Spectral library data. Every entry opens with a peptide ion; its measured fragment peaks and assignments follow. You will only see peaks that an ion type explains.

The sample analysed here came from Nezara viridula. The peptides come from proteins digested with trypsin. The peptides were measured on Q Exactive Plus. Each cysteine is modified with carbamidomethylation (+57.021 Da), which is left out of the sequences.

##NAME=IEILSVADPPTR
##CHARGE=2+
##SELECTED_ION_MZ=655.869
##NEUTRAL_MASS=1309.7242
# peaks
m=102.055 h=2.3 "immonium E"
m=173.128 h=1.6 "internal LS-CO"
m=175.119 h=2.5 "y1"
m=199.180 h=8.6 "internal IL-CO"
m=201.123 h=2.1 "internal LS"
m=215.139 h=16.2 "a2"
m=227.175 h=6.4 "internal IL"
m=243.133 h=55.2 "b2"
m=296.197 h=1.7 "internal ILS-H2O"
m=314.206 h=1.4 "internal ILS"
m=338.207 h=1.4 "b3-H2O"
m=356.217 h=22.8 "b3"
m=441.305 h=2.2 "a4"
m=443.251 h=2.5 "internal EILS"
m=453.245 h=2.5 "y4-NH3"
m=469.304 h=3.0 "b4"
m=470.271 h=100.0 "y4"
m=538.323 h=1.8 "b5-H2O"
m=585.297 h=4.2 "y5"
m=755.404 h=9.2 "y7"
m=842.438 h=29.0 "y8"
m=955.519 h=15.9 "y9"
m=1068.607 h=8.7 "y10"
How sure: confident

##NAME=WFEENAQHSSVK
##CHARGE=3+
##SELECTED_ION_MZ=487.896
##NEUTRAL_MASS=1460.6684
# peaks
m=102.055 h=16.2 "immonium E"
m=110.071 h=57.4 "immonium H"
m=120.081 h=50.2 "immonium F"
m=129.102 h=56.3 "y1-H2O"
m=130.086 h=38.5 "y1-NH3"
m=147.113 h=52.0 "y1"
m=159.092 h=100.0 "immonium W"
m=306.159 h=24.2 "a2"
m=420.245 h=27.9 "y4"
m=435.724 h=13.1 "y8 2+"
m=482.219 h=12.2 "parent-NH3 3+"
m=482.556 h=14.1 "parent-NH3 3+ isotope"
m=491.242 h=15.6 "y9-H2O 2+"
m=500.245 h=14.1 "y9 2+"
m=555.762 h=35.1 "y10-H2O 2+"
m=557.304 h=36.9 "y5"
m=564.768 h=23.3 "y10 2+"
m=638.301 h=27.2 "y11 2+"
m=668.343 h=13.9 "y6-NH3"
m=685.359 h=14.9 "y6"
m=756.403 h=14.5 "y7"
m=870.440 h=18.9 "y8"
m=999.481 h=19.4 "y9"
How sure: confident

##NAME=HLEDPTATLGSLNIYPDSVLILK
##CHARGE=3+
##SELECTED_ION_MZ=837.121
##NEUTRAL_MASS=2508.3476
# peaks
m=173.128 h=46.0 "internal SL-CO"
m=200.139 h=17.4 "internal LN-CO"
m=201.123 h=67.1 "internal SL"
m=228.134 h=25.6 "internal LN"
m=251.149 h=27.1 "b2"
m=260.196 h=14.4 "y2"
m=315.166 h=13.0 "internal SLN"
m=373.282 h=16.3 "y3"
m=480.743 h=19.9 "b9-H2O 2+"
m=495.220 h=17.1 "b4"
m=518.256 h=21.8 "b10 2+"
m=524.300 h=14.3 "y9 2+"
m=625.355 h=15.4 "internal PDSVLI"
m=731.877 h=18.8 "b14 2+"
m=764.350 h=48.7 "b7"
m=847.394 h=18.7 "b8-H2O"
m=865.401 h=52.1 "b8"
m=884.541 h=92.1 "y8"
m=1047.604 h=100.0 "y9"
m=1104.523 h=24.0 "b11-H2O"
m=1122.526 h=15.7 "b11"
m=1160.685 h=17.7 "y10"
m=1274.739 h=25.1 "y11"
m=1349.675 h=17.9 "b13"
How sure: confident